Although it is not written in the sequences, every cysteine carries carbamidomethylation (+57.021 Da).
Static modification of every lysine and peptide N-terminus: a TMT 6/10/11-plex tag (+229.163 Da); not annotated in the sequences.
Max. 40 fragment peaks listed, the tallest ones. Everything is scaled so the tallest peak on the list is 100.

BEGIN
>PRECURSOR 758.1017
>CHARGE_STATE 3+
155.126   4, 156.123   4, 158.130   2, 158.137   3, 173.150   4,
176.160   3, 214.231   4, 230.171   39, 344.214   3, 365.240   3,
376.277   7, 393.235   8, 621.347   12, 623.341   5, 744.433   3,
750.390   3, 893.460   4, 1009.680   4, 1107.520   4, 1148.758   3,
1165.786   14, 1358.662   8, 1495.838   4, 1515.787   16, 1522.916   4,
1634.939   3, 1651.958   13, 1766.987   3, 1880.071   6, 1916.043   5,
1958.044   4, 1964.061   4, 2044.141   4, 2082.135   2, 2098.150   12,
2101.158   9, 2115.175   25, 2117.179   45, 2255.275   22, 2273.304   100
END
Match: YIDENQDRYIKK (confidence 99%)
Elemental formula: C94[13C]12H169N22[15N]3O29; Calculated monoisotopic mass: 2271.2832 Da; Mass error: +0.0 ppm; Bonds covered: 7 of 11; Protein match: Cytosolic non-specific dipeptidase (CNDP2, Q96KP4); Measured neutral mass: 2271.283 Da
Assigned peaks: tag ion 230.171, y5 1165.786, y9 1651.958, b3 621.347, b1 393.235, y1 376.277, y11 1880.071, y8 1522.916, b7 1107.520, y4 1009.680, y10 1766.987, a1 365.240, y9-NH3 1634.939, b4 750.390, y5-NH3 1148.758

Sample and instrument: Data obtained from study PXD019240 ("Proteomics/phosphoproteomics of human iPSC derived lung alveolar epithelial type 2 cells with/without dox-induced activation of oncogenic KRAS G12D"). Organism of origin: Homo sapiens. Sample conditions: strain: iPSC line with NKX2-1 GFP and SFTPC tdTomato reporters; material: iPSC-derived alveolar epithelial type 2 cells; genotype: doxycycline-inducible KRAS G12D in AAVS1; extract: whole proteome; tmt mix: doxycycline vs vehicle. enzyme=trypsin. MS used: Q Exactive HF-X. These are deconvoluted peaks, so an ion of higher charge, the precursor included, can appear at its 1+ m/z.